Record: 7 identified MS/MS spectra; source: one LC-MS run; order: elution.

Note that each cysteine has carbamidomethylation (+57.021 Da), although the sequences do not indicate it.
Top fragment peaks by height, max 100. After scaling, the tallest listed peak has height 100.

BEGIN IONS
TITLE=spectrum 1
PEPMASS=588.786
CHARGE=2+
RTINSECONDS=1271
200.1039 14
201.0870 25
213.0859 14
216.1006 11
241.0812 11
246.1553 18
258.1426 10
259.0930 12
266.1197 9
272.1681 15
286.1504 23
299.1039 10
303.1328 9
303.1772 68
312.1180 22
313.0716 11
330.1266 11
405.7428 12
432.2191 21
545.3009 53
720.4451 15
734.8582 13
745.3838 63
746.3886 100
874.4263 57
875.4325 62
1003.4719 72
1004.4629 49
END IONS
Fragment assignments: y2 +QR = 303.1772; y3 +E = 432.2191; y4 +L = 545.3009; y6 +AE = 745.3838; y7 +E = 874.4263; y8 +E = 1003.4719; y2-NH3 = 286.1504; int(AE) = 201.0870; int(EE-H2O) = 241.0812; int(EE) = 259.0930; int(AEE-H2O) = 312.1180; int(AEE) = 330.1266; y6 iso1 = 746.3886; y7 iso1 = 875.4325
Putative IDs:
* TAEEAELEQR as its M+1 isotope (99%)

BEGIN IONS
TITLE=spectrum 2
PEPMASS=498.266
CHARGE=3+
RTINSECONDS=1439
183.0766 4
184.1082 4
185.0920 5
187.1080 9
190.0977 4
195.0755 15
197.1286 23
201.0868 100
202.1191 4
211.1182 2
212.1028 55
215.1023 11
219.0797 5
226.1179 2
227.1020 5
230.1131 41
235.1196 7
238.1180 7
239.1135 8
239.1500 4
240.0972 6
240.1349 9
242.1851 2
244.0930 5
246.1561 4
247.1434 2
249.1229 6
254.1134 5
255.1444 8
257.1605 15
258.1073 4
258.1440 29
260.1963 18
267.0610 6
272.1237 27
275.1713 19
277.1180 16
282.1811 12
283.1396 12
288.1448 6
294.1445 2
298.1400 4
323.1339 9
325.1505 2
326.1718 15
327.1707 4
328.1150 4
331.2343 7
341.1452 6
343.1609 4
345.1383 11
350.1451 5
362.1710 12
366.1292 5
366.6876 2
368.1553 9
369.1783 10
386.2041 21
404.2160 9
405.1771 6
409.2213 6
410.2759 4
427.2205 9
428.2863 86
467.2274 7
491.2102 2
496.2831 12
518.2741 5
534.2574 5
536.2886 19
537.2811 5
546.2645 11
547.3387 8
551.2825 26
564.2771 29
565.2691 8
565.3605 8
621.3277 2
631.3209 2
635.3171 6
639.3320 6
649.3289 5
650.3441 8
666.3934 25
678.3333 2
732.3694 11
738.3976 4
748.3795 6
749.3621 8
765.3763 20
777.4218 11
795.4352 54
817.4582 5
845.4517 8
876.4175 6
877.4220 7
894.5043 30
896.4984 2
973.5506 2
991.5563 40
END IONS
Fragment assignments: y2 +LK = 260.1963; y3 +A = 331.2343; y4 +P = 428.2863; y6 +TH = 666.3934; y7 +E = 795.4352; y8 +V = 894.5043; y9 +P = 991.5563; y9 2+ = 496.2831; b2 +AE = 201.0868; b3 +A = 272.1237; b4 +A = 343.1609; y2-H2O = 242.1851; y4-H2O = 410.2759; y7-H2O = 777.4218; y9-H2O = 973.5506; b2-H2O = 183.0766; b3-H2O = 254.1134; b4-H2O = 325.1505; int(AAS-H2O) = 212.1028; int(AAS) = 230.1131; int(PAL) = 282.1811; int(PVE) = 326.1718; int(ETH-H2O) = 350.1451; int(ETH) = 368.1553; int(PVET) = 427.2205; int(VETH) = 467.2274; int(PVETH) = 564.2771
Putative IDs:
* AEAASAPVETHPALK as its M+1 isotope (99%)

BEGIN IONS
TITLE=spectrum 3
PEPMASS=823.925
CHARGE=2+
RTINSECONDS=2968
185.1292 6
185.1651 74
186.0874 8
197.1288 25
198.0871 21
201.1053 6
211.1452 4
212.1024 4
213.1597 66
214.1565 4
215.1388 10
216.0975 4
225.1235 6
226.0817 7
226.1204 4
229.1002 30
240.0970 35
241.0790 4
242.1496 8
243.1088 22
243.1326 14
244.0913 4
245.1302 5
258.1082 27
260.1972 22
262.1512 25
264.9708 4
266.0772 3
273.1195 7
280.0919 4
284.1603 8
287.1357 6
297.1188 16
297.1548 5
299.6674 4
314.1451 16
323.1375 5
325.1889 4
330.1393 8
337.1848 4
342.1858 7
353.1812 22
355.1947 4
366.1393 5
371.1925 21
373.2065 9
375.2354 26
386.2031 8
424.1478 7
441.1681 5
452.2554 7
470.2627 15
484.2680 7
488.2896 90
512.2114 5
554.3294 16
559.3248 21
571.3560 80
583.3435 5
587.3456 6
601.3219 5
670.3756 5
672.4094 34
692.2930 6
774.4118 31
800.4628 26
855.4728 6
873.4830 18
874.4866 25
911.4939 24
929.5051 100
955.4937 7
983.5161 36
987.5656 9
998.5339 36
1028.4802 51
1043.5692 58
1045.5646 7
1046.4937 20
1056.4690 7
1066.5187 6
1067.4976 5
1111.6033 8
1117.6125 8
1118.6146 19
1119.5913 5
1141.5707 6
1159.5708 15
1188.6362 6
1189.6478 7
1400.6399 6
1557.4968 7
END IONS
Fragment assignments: y2 +LK = 260.1972; y4 +PM = 488.2896; y5 +A = 559.3248; y7 +SQ = 774.4118; y8 +V = 873.4830; y10 +MI = 1117.6125; y11 +A = 1188.6362; b3 +GSA = 216.0975; b4 +N = 330.1393; y8-H2O = 855.4728; b3-H2O = 198.0871; b5-NH3 = 441.1681; b6-NH3 = 512.2114; y8 iso1 = 874.4866; y10 iso1 = 1118.6146; y11 iso1 = 1189.6478
Putative IDs:
* GSANQAMIVSQAPMLK as its M+1 isotope (98%)

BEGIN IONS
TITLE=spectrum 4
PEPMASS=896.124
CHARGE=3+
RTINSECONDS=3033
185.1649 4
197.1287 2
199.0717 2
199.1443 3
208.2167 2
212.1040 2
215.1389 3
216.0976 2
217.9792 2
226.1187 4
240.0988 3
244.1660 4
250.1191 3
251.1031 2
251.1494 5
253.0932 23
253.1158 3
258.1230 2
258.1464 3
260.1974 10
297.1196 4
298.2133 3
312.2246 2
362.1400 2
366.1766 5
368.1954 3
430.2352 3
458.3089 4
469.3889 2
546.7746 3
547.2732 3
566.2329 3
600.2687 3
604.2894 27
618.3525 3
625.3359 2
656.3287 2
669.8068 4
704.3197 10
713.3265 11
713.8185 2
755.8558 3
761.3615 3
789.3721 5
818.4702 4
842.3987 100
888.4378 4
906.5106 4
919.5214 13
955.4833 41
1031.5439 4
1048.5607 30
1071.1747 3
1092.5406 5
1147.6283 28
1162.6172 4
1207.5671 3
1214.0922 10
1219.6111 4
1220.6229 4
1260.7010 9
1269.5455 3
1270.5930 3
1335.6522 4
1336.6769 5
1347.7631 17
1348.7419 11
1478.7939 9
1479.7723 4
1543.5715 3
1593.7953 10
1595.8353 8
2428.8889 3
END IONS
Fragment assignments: y2 +IK = 260.1974; y5 +RSD = 618.3525; y7 +SL = 818.4702; y8 +T = 919.5214; y9 +E = 1048.5607; y10 +V = 1147.6283; y11 +L = 1260.7010; y12 +S = 1347.7631; y13 +M = 1478.7939; y14 +D = 1593.7953; b5 = 656.3287; b7 +AD = 842.3987; b8 +I = 955.4833; b9 +H = 1092.5406; b9 2+ = 546.7746; b10 +D = 1207.5671; b10 2+ = 604.2894; b11 2+ +M = 669.8068; b12 2+ +S = 713.3265; y9-NH3 = 1031.5439; b12-H2O 2+ = 704.3197; b13-NH3 2+ = 761.3615; a2 = 215.1389; int(IH) = 251.1494; int(HD) = 253.0932; int(DIH) = 366.1766; b9 2+ iso1 = 547.2732
Putative IDs:
* IEREQADIHDMSLVETSLRSDIK as its M+1 isotope (99%)

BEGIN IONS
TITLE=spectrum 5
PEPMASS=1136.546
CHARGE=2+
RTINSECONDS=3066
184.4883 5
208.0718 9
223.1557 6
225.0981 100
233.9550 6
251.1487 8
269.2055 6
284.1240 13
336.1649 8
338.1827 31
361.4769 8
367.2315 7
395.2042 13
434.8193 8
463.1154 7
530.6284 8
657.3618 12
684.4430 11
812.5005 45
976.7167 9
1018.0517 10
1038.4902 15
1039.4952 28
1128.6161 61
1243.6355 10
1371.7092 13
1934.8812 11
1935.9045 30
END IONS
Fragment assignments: y6 = 684.4430; y7 +Q = 812.5005; y11 = 1128.6161; y12 +N[+0.9840] = 1243.6355; y13 +Q = 1371.7092; y18 = 1934.8812; b2 +SH = 225.0981; b3 +I = 338.1827; b4 +G = 395.2042; int(HI-CO) = 223.1557; int(HI) = 251.1487
Putative IDs:
* SHIGYDDLQN[+0.9840]GGSDQPVSLLR (90%)

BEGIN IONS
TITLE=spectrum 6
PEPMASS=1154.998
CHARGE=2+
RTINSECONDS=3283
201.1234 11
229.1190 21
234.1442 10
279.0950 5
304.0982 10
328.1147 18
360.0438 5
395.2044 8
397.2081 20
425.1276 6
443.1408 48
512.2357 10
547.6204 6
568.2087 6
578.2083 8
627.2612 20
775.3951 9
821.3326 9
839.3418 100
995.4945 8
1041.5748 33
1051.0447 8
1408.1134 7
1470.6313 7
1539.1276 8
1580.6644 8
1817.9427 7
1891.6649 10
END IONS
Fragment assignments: y2 +SK = 234.1442; y3 +Y = 397.2081; y4 +D = 512.2357; y5 +D = 627.2612; y7 +PD = 839.3418; b2 +VE = 229.1190; y7-H2O = 821.3326; a2 = 201.1234; int(DY) = 279.0950; int(MDG) = 304.0982; int(DPD) = 328.1147; int(DPDD) = 443.1408
Putative IDs:
* VEMDGYKLEAFADPDDDYSK as its M+1 isotope (90%)

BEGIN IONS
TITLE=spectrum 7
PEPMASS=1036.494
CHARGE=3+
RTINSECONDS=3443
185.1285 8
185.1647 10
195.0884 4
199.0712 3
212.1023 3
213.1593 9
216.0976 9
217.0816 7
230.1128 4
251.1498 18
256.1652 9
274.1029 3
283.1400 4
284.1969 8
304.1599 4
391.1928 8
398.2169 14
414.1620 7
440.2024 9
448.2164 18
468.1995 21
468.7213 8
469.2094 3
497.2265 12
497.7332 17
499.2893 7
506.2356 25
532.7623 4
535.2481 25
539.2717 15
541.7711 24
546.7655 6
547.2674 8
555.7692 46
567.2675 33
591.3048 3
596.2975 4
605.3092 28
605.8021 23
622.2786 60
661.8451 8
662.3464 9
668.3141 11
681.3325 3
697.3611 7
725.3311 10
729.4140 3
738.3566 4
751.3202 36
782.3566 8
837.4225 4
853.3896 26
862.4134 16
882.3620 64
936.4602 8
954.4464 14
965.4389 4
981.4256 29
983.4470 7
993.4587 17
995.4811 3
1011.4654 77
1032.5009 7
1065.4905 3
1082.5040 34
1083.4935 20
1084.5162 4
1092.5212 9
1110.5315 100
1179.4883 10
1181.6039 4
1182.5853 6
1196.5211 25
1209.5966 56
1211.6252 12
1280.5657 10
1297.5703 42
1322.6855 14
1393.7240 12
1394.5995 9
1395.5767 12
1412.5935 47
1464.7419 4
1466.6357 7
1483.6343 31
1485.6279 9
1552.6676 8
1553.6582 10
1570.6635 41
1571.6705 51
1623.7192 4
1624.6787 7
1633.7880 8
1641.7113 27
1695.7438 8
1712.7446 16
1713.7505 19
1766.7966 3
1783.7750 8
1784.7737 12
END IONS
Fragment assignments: y2 +ER = 304.1599; y3 +S = 391.1928; y4 +G = 448.2164; y5 +S = 535.2481; y6 +S = 622.2786; y7 +E = 751.3202; y8 +M = 882.3620; y9 +V = 981.4256; y11 +NT = 1196.5211; y12 +T = 1297.5703; y13 +D = 1412.5935; y14 +A = 1483.6343; y15 +S = 1570.6635; y16 +A = 1641.7113; y17 +A = 1712.7446; y18 +A = 1783.7750; b4 = 468.1995; b5 +V = 567.2675; b6 +T = 668.3141; b7 +G = 725.3311; b8 +G = 782.3566; b9 +A = 853.3896; b10 +T = 954.4464; b11 +G = 1011.4654; b11 2+ = 506.2356; b12 +V = 1110.5315; b12 2+ = 555.7692; b13 +V = 1209.5966; b13 2+ = 605.3092; b14 +I = 1322.6855; b14 2+ = 661.8451; b15 +A = 1393.7240; b15 2+ = 697.3611; b16 +A = 1464.7419; y4-NH3 2+ = 216.0976; y11-NH3 = 1179.4883; y13-H2O = 1394.5995; y13-NH3 = 1395.5767; y15-H2O = 1552.6676; y16-NH3 = 1624.6787; b10-H2O 2+ = 468.7213; b11-H2O = 993.4587; b11-H2O 2+ = 497.2265; b12-H2O = 1092.5212; b12-H2O 2+ = 546.7655; b13-H2O 2+ = 596.2975; a4 = 440.2024; a5 = 539.2717; a13 = 1181.6039; int(IA) = 185.1285; int(VI-CO) = 185.1647; int(GH) = 195.0884; int(DT-H2O) = 199.0712; int(GAT-H2O) = 212.1023; int(VI) = 213.1593; int(DT) = 217.0816; int(GAT) = 230.1128; int(GVV) = 256.1652; int(SAD) = 274.1029; int(VIA) = 284.1969; b12-H2O 2+ iso1 = 547.2674; b14 2+ iso1 = 662.3464; y15-H2O iso1 = 1553.6582; y15 iso1 = 1571.6705; y17 iso1 = 1713.7505; y18 iso1 = 1784.7737
Putative IDs:
* SWGHVTGGATGVVIAAASADTNTVMESSGSER as its M+2 isotope (99%)

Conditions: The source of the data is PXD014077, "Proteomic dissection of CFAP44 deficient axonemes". In terms of species, the sample is from Leishmania mexicana MHOM/GT/2001/U1103. The study asks how loss of the axonemal protein CFAP44 changes the protein composition of the Leishmania mexicana flagellar axoneme. Flagellar skeletons were purified from CFAP44 knockout promastigotes and the parental Cas9 T7 line and compared by label-free quantitative proteomics. The digesting enzyme was trypsin. Instrument: Q Exactive; fragmentation: HCD.